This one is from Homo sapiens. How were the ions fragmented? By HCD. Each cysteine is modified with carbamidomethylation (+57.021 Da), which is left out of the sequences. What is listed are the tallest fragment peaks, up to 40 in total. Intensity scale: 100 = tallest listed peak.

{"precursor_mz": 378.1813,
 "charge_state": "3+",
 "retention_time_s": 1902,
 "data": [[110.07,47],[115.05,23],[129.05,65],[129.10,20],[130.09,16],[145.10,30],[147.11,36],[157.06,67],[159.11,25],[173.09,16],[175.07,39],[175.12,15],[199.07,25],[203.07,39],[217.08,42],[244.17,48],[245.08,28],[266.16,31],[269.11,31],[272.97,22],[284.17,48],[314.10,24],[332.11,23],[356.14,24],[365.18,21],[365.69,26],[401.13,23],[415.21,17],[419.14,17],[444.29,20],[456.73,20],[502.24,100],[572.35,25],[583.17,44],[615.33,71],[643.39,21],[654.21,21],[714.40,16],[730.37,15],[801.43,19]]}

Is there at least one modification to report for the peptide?
No, none to report.

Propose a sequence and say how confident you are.
SDESVLSMHK
Certainty: high
Close rivals: none found

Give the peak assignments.
110.07 = H immonium, 129.10 = y1-H2O, 130.09 = y1-NH3, 147.11 = y1, 175.07 = a2, 199.07 = internal ES-H2O, 203.07 = b2, 217.08 = internal ES, 245.08 = internal DE, 266.16 = y2-H2O, 269.11 = internal MH, 284.17 = y2, 314.10 = b3-H2O, 332.11 = b3, 356.14 = internal SMH, 401.13 = b4-H2O, 415.21 = y3, 419.14 = b4, 456.73 = y8-H2O^2+, 502.24 = y4, 615.33 = y5, 714.40 = y6, 801.43 = y7

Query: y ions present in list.
y1, y2, y3, y4, y5, y6 and y7.